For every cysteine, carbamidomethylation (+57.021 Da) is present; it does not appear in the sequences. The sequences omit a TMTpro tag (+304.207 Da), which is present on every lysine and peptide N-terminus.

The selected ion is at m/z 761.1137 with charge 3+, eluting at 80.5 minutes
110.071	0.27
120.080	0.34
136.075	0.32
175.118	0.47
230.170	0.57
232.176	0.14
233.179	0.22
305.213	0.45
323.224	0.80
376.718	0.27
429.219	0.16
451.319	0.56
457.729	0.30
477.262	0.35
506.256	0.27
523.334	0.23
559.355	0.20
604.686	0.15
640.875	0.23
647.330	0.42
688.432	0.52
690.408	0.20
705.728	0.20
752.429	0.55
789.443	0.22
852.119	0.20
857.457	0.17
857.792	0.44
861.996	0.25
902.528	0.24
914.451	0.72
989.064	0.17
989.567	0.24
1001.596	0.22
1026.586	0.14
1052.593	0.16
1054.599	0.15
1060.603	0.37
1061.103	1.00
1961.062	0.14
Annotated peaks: 175.118 y1; 559.355 y5; 789.443 y7; 902.528 y8; 1001.596 y9; 640.875 b7++; 690.408 b8++; 861.996 b11++; 305.213 tag ion
Ranked matches:
1. GAGTNE[Methyl]KVLTEIIASR, 0.35
Neutral mass: 2280.319 Da

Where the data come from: Derived from Homo sapiens. Digest: trypsin. Which instrument and fragmentation? Orbitrap Exploris 480 and HCD.